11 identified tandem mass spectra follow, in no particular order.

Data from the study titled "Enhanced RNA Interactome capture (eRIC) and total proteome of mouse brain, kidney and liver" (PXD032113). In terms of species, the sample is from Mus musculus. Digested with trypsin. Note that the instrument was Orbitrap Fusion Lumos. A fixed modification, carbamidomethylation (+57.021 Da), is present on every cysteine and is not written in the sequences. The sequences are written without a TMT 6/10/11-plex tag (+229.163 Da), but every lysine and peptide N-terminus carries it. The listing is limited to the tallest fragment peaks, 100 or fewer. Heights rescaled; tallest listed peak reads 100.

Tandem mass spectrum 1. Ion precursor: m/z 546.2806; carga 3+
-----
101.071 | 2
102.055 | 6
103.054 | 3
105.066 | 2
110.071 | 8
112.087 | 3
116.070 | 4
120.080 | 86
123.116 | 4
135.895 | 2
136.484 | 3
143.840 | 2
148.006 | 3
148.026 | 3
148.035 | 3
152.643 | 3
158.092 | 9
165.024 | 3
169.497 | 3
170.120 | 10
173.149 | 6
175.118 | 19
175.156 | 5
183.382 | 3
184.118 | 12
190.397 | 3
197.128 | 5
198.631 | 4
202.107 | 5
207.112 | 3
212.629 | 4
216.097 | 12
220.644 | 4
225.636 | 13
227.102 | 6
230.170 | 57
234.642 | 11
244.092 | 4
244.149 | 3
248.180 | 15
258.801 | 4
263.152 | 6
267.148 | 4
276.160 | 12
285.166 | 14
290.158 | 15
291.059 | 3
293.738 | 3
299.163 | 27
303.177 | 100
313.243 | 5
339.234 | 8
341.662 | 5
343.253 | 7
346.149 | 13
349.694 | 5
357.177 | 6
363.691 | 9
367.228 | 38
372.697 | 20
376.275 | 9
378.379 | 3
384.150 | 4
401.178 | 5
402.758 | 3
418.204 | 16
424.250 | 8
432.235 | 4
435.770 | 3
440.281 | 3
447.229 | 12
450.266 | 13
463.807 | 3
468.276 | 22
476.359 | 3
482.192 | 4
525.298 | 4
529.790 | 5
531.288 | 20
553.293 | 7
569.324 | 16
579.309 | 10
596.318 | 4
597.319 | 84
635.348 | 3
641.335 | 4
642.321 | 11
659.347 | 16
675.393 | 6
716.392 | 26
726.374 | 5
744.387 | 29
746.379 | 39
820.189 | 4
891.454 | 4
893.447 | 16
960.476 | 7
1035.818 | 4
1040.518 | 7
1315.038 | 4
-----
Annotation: 101.071 immonium Q | 102.055 immonium E | 110.071 immonium H | 112.087 immonium R-NH3 | 120.080 immonium F | 158.092 y1-NH3+ | 175.118 y1+ | 184.118 b1++ | 216.097 internal SQ | 225.636 b2-H2O++ | 230.170 cleaved tag | 234.642 b2++ | 244.092 internal DQ | 285.166 y2-H2O+ | 290.158 b3-H2O++ | 299.163 b3++ | 303.177 y2+ | 339.234 a1+ | 357.177 internal QLD | 363.691 b4-H2O++ | 367.228 b1+ | 372.697 b4++ | 401.178 y3-NH3+ | 418.204 y3+ | 440.281 a2+ | 447.229 y7++ | 450.266 b2-H2O+ | 468.276 b2+ | 531.288 y4+ | 569.324 a3+ | 579.309 b3-H2O+ | 597.319 b3+ | 641.335 y5-H2O+ | 642.321 y5-NH3+ | 659.347 y5+ | 716.392 a4+ | 726.374 b4-H2O+ | 744.387 b4+ | 746.379 y6+ | 891.454 b5+ | 893.447 y7+ | 960.476 b6-H2O+ | 1040.518 y8+
Best match: HTEFFSQLDQR
Est. probability: 0.99
Lower-ranked matches: nothing close
Mods: only the fixed ones
Calculated monoisotopic mass: 1635.8208 Da
Error: -0.5 ppm
Explained intensity: 76%
Taxon: Mus musculus

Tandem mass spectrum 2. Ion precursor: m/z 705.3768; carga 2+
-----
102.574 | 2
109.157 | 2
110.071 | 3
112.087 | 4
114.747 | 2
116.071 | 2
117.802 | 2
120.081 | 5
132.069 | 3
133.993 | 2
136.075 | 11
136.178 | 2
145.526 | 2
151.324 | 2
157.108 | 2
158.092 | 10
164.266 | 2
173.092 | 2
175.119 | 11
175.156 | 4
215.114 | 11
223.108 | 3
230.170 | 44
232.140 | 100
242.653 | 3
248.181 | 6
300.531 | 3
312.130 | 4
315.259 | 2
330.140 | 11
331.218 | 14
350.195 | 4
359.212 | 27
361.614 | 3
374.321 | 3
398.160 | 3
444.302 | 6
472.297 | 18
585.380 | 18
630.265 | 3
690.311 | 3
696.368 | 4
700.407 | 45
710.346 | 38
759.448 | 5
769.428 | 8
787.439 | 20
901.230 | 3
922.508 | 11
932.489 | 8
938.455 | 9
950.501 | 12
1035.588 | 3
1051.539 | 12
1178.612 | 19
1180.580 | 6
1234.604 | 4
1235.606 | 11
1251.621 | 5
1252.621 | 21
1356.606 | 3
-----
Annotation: 112.087 immonium R-NH3 | 136.075 immonium Y | 157.108 y1-H2O+ | 158.092 y1-NH3+ | 175.119 y1+ | 215.114 y2-NH3+ | 230.170 cleaved tag | 232.140 y2+ | 330.140 y3-NH3+ | 331.218 a1+ | 359.212 b1+ | 444.302 a2+ | 472.297 b2+ | 585.380 b3+ | 696.368 precursor-H2O++ | 700.407 b4+ | 710.346 y6+ | 759.448 a5+ | 769.428 b5-H2O+ | 787.439 b5+ | 922.508 a6+ | 932.489 b6-H2O+ | 938.455 y8+ | 950.501 b6+ | 1051.539 y9+ | 1178.612 b8+
Best match: ELLDSYIDGR
Est. probability: 0.99
Lower-ranked matches: nothing close
Mods: only the fixed ones
Calculated monoisotopic mass: 1408.7401 Da
Error: -0.7 ppm
Explained intensity: 78%
Taxon: Mus musculus

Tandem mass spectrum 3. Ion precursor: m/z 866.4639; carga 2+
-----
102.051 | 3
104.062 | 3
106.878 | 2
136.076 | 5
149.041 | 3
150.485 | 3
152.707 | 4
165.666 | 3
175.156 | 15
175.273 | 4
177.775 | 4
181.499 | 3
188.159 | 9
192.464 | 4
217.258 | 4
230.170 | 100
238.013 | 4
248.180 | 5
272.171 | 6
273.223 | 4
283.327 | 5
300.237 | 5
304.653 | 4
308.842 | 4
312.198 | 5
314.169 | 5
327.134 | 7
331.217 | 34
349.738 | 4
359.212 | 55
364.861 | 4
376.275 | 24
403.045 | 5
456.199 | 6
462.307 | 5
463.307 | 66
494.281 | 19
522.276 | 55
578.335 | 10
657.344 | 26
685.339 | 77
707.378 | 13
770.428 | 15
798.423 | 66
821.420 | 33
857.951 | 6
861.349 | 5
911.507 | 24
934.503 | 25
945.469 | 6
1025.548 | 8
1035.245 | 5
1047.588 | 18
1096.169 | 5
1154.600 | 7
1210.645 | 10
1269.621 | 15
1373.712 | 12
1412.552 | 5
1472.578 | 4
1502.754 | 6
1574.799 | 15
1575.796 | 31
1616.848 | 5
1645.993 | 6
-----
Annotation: 136.076 immonium Y | 230.170 cleaved tag | 327.134 internal YY | 331.217 a1+ | 359.212 b1+ | 376.275 y1+ | 463.307 y2+ | 494.281 a2+ | 522.276 b2+ | 578.335 y3+ | 657.344 a3+ | 685.339 b3+ | 707.378 y4+ | 770.428 a4+ | 798.423 b4+ | 821.420 y5+ | 857.951 precursor-NH3++ | 911.507 b5+ | 934.503 y6+ | 1025.548 b6+ | 1047.588 y7+ | 1154.600 b7+ | 1210.645 y8+ | 1269.621 b8+ | 1373.712 y9+
Best match: EYYLINEDSK
Est. probability: 0.99
Lower-ranked matches: nothing close
Mods: only the fixed ones
Calculated monoisotopic mass: 1730.9133 Da
Error: -0.0 ppm
Explained intensity: 76%
Taxon: Mus musculus

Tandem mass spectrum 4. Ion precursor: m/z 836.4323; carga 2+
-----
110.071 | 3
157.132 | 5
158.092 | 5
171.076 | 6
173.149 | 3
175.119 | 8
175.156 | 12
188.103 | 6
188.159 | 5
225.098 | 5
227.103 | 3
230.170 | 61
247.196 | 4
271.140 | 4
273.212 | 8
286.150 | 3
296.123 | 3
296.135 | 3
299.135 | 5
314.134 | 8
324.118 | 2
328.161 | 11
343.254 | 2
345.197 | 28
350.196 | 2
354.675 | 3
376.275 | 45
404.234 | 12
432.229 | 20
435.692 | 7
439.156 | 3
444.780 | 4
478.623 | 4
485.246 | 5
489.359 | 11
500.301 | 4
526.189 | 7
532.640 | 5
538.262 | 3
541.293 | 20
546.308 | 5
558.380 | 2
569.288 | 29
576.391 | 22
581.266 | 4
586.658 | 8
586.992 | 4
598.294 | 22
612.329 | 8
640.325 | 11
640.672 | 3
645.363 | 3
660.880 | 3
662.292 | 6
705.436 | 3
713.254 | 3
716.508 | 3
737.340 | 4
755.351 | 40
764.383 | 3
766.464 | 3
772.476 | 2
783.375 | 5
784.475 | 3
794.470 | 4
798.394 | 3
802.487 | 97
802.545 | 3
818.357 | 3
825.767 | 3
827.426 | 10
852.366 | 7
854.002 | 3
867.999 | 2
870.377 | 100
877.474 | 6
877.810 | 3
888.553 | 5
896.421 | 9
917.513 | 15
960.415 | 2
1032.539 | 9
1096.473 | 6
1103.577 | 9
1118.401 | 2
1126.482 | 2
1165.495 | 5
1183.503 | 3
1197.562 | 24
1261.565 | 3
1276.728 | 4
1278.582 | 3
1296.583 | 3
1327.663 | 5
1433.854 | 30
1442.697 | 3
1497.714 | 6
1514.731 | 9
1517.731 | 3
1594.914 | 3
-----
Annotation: 110.071 immonium H | 225.098 internal SH | 227.103 internal PE | 230.170 cleaved tag | 296.123 internal PES-H2O | 296.135 internal SHA | 314.134 internal PES | 345.197 b1+ | 376.275 y1+ | 404.234 a2+ | 432.229 b2+ | 435.692 b6++ | 439.156 internal HADD | 489.359 y2+ | 541.293 a3+ | 558.380 y3-H2O+ | 569.288 b3+ | 576.391 y3+ | 612.329 a4+ | 640.325 b4+ | 705.436 y4+ | 737.340 b5-H2O+ | 755.351 b5+ | 784.475 y5-H2O+ | 802.487 y5+ | 827.426 precursor-H2O++ | 852.366 b6-H2O+ | 870.377 b6+ | 917.513 y6+ | 1032.539 y7+ | 1096.473 b8+ | 1103.577 y8+ | 1165.495 b9-H2O+ | 1183.503 b9+ | 1278.582 b10-H2O+ | 1296.583 b10+ | 1327.663 y10+
Best match: DSHADDPESIK
Est. probability: 0.99
Lower-ranked matches: nothing close
Mods: only the fixed ones
Calculated monoisotopic mass: 1670.8517 Da
Error: -1.0 ppm
Explained intensity: 65%
Taxon: Mus musculus

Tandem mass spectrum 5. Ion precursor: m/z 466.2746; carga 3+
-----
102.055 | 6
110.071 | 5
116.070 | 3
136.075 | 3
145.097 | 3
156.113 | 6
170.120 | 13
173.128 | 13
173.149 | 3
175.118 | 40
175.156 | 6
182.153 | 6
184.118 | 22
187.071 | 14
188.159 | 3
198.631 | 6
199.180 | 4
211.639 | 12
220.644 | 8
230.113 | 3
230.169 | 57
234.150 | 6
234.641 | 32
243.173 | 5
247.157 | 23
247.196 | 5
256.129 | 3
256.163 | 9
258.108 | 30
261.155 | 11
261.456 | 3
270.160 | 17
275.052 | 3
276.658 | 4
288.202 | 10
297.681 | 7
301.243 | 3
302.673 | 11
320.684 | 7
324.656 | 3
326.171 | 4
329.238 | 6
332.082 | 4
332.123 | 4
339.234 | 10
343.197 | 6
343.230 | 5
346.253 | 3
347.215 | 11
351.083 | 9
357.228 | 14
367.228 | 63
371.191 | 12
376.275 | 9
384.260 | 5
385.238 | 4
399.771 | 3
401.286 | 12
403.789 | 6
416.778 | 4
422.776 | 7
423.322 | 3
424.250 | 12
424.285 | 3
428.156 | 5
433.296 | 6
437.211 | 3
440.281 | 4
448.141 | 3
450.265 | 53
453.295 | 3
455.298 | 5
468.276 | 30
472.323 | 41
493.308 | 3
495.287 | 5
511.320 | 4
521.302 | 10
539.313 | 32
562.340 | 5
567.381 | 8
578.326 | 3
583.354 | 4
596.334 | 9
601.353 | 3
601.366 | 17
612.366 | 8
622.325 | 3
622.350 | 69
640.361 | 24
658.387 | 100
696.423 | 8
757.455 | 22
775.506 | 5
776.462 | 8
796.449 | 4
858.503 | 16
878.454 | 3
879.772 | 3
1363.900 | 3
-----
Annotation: 102.055 immonium E | 110.071 immonium H | 175.118 y1+ | 184.118 b1++ | 187.071 internal GE | 230.169 cleaved tag | 234.641 b2++ | 258.108 internal GEA | 261.155 b3-H2O++ | 270.160 b3++ | 288.202 y2+ | 320.684 b4++ | 339.234 a1+ | 367.228 b1+ | 371.191 internal GEAL | 384.260 y3-NH3+ | 401.286 y3+ | 440.281 a2+ | 450.265 b2-H2O+ | 455.298 y4-NH3+ | 468.276 b2+ | 472.323 y4+ | 511.320 a3+ | 521.302 b3-H2O+ | 539.313 b3+ | 583.354 y5-H2O+ | 601.366 y5+ | 612.366 a4+ | 622.350 b4-H2O+ | 640.361 b4+ | 658.387 y6+ | 757.455 y7+ | 796.449 b6+ | 858.503 y8+
Best match: HTATVGEALLR
Est. probability: 0.99
Lower-ranked matches: nothing close
Mods: only the fixed ones
Calculated monoisotopic mass: 1395.8037 Da
Error: -1.2 ppm
Explained intensity: 68%
Taxon: Mus musculus

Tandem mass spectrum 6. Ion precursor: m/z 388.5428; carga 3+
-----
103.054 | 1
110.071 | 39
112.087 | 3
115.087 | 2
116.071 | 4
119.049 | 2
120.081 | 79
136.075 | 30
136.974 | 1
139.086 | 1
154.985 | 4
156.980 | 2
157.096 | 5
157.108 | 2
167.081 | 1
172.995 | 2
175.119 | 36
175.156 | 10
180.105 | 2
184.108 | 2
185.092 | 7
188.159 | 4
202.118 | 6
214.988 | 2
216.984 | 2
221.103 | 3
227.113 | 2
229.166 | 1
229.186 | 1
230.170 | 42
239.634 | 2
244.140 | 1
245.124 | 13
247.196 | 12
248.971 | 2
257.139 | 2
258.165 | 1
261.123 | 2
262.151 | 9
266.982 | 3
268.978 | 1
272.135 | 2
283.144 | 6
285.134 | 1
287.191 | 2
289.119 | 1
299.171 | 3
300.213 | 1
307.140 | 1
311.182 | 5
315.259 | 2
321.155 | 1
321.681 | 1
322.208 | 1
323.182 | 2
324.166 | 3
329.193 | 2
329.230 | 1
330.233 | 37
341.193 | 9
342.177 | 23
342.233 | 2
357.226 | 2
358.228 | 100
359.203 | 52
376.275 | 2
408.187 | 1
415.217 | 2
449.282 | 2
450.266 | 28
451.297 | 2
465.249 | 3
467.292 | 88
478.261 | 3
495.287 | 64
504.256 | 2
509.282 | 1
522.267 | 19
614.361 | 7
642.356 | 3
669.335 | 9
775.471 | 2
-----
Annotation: 110.071 immonium H | 112.087 immonium R-NH3 | 120.081 immonium F | 136.075 immonium Y | 157.096 internal PS-CO | 157.108 y1-H2O+ | 167.081 internal PS-H2O | 175.119 y1+ | 180.105 y3++ | 185.092 internal PS | 230.170 cleaved tag | 239.634 b2-NH3++ | 244.140 y2-H2O+ | 245.124 y2-NH3+ | 257.139 internal HF-CO | 261.123 internal YP | 262.151 y2+ | 285.134 internal HF | 321.681 b3++ | 330.233 a1+ | 341.193 y3-H2O+ | 342.177 y3-NH3+ | 358.228 b1+ | 359.203 y3+ | 467.292 a2+ | 478.261 b2-NH3+ | 495.287 b2+ | 504.256 y4-H2O+ | 522.267 y4+ | 614.361 a3+ | 642.356 b3+ | 669.335 y5+
Best match: QHFYPSR
Est. probability: 0.99
Lower-ranked matches: nothing close
Mods: only the fixed ones
Calculated monoisotopic mass: 1162.6086 Da
Error: -1.8 ppm
Explained intensity: 82%
Taxon: Mus musculus

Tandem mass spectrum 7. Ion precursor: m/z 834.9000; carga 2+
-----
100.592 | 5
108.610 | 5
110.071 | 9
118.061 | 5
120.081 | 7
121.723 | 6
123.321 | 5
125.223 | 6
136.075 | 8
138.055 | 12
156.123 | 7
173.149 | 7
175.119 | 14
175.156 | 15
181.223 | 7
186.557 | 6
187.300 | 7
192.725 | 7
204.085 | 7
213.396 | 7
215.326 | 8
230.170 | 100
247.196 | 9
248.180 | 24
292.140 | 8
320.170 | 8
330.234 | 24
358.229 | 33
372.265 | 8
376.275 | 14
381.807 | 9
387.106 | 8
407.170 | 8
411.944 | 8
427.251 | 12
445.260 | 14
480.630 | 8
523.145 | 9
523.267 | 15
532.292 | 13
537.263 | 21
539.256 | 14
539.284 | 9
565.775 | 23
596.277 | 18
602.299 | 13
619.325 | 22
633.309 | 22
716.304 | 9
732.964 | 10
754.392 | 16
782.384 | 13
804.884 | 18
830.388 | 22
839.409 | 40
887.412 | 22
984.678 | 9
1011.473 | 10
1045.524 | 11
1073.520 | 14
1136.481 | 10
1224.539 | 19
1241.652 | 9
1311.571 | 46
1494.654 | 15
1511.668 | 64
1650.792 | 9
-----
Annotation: 110.071 immonium H | 136.075 immonium Y | 175.119 y1+ | 230.170 cleaved tag | 292.140 internal GPH | 330.234 a1+ | 358.229 b1+ | 427.251 b2-H2O+ | 445.260 b2+ | 532.292 b3+ | 537.263 b8++ | 539.256 y5+ | 565.775 b9++ | 596.277 y6+ | 602.299 b4-NH3+ | 619.325 b4+ | 716.304 y7-NH3+ | 754.392 a5+ | 782.384 b5+ | 830.388 y8+ | 839.409 b6+ | 887.412 y9+ | 1045.524 a8+ | 1073.520 b8+ | 1224.539 y12+ | 1311.571 y13+
Best match: QSSSYGPHGYGSGR
Est. probability: 0.99
Lower-ranked matches: nothing close
Mods: only the fixed ones
Calculated monoisotopic mass: 1667.7855 Da
Error: -0.0 ppm
Explained intensity: 56%
Taxon: Homo sapiens

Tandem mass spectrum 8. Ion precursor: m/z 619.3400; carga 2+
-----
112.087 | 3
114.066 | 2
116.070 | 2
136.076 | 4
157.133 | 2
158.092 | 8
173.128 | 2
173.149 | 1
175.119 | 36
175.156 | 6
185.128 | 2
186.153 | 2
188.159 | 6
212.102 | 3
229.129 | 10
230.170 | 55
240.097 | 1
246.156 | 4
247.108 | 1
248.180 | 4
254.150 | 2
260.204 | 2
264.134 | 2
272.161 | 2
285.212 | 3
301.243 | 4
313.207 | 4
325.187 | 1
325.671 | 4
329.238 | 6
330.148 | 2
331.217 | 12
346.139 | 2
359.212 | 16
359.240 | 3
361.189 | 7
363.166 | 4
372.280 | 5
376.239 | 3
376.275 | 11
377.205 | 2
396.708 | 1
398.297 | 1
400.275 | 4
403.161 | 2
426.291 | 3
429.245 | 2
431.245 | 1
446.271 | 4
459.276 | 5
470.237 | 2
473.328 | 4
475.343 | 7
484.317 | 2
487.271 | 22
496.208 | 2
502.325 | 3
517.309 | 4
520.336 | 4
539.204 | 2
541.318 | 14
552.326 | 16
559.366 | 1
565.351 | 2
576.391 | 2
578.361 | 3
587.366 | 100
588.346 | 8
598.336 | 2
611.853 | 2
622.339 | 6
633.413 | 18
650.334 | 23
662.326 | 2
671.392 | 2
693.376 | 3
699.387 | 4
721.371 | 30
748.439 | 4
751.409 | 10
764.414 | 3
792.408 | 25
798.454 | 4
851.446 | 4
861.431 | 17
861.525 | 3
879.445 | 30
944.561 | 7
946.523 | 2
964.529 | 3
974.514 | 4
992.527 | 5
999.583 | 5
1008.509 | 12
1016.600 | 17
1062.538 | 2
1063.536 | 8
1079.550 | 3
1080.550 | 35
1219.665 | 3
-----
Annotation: 112.087 immonium R-NH3 | 136.076 immonium Y | 158.092 y1-NH3+ | 175.119 y1+ | 229.129 y2-NH3+ | 230.170 cleaved tag | 246.156 y2+ | 254.150 internal ASL-H2O | 272.161 internal ASL | 331.217 a1+ | 359.212 b1+ | 359.240 y3+ | 363.166 internal QYA | 429.245 y4-NH3+ | 446.271 y4+ | 459.276 a2+ | 487.271 b2+ | 517.309 y5+ | 588.346 y6+ | 622.339 a3+ | 650.334 b3+ | 693.376 a4+ | 721.371 b4+ | 751.409 y7+ | 764.414 a5+ | 792.408 b5+ | 851.446 a6+ | 861.431 b6-H2O+ | 879.445 b6+ | 964.529 a7+ | 974.514 b7-H2O+ | 992.527 b7+
Best match: EQYAASLAR
Est. probability: 0.99
Lower-ranked matches: nothing close
Mods: only the fixed ones
Calculated monoisotopic mass: 1236.6665 Da
Error: -0.9 ppm
Explained intensity: 48%
Taxon: Mus musculus

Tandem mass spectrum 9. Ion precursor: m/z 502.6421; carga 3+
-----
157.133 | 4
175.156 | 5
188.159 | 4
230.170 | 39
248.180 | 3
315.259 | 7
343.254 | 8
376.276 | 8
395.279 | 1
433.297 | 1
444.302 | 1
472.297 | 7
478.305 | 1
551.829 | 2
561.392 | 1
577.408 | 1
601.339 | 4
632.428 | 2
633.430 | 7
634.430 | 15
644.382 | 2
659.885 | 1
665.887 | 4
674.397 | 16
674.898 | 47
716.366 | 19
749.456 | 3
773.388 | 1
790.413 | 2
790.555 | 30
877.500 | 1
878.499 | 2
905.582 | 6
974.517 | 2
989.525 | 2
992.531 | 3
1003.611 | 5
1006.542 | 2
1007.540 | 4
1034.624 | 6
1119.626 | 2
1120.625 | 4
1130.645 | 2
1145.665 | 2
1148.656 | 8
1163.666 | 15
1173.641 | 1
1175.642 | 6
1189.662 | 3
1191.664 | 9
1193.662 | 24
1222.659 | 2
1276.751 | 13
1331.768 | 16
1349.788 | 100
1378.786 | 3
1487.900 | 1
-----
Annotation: 230.170 cleaved tag | 315.259 a1+ | 343.254 b1+ | 376.276 y1+ | 444.302 a2+ | 472.297 b2+ | 601.339 b3+ | 716.366 b4+ | 773.388 b5+ | 790.555 y3+ | 905.582 y4+ | 1034.624 y5+ | 1130.645 b6+ | 1145.665 y6-H2O+ | 1163.666 y6+
Best match: IEEDGKK
Est. probability: 0.99
Lower-ranked matches: nothing close
Mods: only the fixed ones
Calculated monoisotopic mass: 1504.9069 Da
Error: -1.6 ppm
Explained intensity: 32%
Taxon: Mus musculus

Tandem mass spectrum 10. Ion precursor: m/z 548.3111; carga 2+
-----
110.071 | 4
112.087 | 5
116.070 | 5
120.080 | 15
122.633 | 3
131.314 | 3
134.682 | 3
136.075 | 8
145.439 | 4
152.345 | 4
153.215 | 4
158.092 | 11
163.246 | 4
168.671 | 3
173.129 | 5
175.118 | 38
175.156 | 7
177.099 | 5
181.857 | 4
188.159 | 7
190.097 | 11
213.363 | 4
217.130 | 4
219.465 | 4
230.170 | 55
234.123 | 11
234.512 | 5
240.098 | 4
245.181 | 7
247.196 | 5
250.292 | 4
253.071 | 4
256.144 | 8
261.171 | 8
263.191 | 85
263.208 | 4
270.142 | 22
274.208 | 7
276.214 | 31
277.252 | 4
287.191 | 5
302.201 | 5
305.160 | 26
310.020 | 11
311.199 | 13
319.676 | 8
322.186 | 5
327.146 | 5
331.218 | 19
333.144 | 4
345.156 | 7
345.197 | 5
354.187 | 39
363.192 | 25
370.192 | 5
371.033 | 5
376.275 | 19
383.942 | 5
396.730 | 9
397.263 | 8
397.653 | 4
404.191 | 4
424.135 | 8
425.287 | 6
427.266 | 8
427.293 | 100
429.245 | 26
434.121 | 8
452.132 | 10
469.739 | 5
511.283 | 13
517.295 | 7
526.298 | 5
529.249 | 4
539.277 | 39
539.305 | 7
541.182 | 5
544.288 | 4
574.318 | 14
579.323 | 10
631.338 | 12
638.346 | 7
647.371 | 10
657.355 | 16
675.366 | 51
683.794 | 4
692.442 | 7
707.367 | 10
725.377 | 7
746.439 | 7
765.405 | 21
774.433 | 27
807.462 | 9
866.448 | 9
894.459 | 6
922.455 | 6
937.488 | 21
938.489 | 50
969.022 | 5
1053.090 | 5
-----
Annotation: 112.087 immonium R-NH3 | 120.080 immonium F | 158.092 y1-NH3+ | 175.118 y1+ | 230.170 cleaved tag | 305.160 y2-NH3+ | 322.186 y2+ | 327.146 internal WGT-H2O | 331.218 b1+ | 345.156 internal WGT | 517.295 b2+ | 539.305 precursor-H2O++ | 574.318 b3+ | 579.323 y5+ | 647.371 a4+ | 657.355 b4-H2O+ | 675.366 b4+ | 746.439 a5+ | 765.405 y6+ | 774.433 b5+
Best match: TWGTVFR
Est. probability: 0.95
Lower-ranked matches: nothing close
Mods: only the fixed ones
Calculated monoisotopic mass: 1094.6076 Da
Error: +0.1 ppm
Explained intensity: 29%
Taxon: Mus musculus

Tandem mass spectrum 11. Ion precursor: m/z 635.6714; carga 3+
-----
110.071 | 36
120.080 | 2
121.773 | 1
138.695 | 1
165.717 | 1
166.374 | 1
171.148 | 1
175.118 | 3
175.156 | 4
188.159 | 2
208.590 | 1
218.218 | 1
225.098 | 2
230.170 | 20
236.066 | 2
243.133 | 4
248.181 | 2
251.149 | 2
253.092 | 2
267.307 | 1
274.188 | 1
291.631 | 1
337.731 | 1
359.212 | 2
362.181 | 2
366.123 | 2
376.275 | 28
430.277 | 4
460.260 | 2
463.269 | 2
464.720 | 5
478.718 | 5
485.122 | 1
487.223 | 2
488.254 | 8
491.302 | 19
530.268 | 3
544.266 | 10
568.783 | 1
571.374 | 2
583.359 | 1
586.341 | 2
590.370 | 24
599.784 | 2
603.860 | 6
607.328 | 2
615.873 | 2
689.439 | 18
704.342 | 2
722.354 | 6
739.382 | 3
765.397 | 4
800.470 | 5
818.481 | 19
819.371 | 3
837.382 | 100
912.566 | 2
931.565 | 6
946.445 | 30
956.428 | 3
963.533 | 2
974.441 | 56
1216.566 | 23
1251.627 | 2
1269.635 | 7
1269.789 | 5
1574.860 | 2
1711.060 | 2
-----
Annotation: 110.071 immonium H | 120.080 immonium F | 225.098 internal DH-CO | 230.170 cleaved tag | 243.133 internal LE | 251.149 internal HL | 253.092 internal DH | 359.212 b1+ | 376.275 y1+ | 460.260 a2+ | 478.718 b6-H2O++ | 488.254 b2+ | 491.302 y2+ | 544.266 b7++ | 590.370 y3+ | 599.784 b8-H2O++ | 607.328 a3+ | 689.439 y4+ | 704.342 b4-H2O+ | 722.354 b4+ | 800.470 y5-H2O+ | 818.481 y5+ | 819.371 b5-H2O+ | 837.382 b5+ | 931.565 y6+ | 946.445 a6+ | 956.428 b6-H2O+ | 974.441 b6+ | 1216.566 b8+
Best match: EEFSDHLEVVDK
Est. probability: 0.99
Lower-ranked matches: nothing close
Mods: only the fixed ones
Calculated monoisotopic mass: 1903.9933 Da
Error: -0.5 ppm
Explained intensity: 83%
Taxon: Mus musculus